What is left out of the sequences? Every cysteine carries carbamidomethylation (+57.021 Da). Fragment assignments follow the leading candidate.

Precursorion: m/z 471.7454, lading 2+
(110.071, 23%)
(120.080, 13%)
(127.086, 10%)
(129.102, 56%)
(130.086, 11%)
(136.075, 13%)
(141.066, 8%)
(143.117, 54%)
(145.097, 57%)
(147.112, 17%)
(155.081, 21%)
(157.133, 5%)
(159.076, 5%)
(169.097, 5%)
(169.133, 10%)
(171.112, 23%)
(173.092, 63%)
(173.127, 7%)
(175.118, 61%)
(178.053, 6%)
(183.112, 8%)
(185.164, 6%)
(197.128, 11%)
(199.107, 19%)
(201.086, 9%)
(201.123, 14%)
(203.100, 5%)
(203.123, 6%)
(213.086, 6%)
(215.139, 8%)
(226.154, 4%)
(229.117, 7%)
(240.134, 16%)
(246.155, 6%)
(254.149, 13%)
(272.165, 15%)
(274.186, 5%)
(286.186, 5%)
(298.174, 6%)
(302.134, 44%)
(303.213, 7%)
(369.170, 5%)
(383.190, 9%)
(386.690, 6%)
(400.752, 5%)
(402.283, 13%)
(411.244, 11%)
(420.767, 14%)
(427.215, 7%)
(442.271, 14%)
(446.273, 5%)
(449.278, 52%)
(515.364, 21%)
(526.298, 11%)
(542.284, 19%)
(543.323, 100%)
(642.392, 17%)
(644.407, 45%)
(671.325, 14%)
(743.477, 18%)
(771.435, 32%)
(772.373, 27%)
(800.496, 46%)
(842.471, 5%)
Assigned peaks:
ion	m/z
y1 +R	175.118
y2 +V	274.186
y3 +H	411.244
y4 +M	542.284
y5 +E	671.325
y6 +T	772.373
y6 2+	386.690
b2 +GL	171.112
b3-H2O	254.149
b4-H2O	383.190
a2	143.117
immonium H	110.071
Likeliest peptide: GLTEMHVR [99%]
Elemental formula: C39H67N13O12S
Calculated mass: 941.4753 Da
Precursor error: +1.0 ppm
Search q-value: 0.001
Neutral mass: 941.476 Da
Order not fixed by the main ion series: G1-L2

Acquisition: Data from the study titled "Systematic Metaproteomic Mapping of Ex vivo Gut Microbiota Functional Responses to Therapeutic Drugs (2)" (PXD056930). Conditions of this sample: organism: human gut metagenome; material: feces (ex vivo cultured gut microbiota). The proteins had been digested by trypsin. How were the spectra acquired? On Orbitrap Exploris 480, using HCD.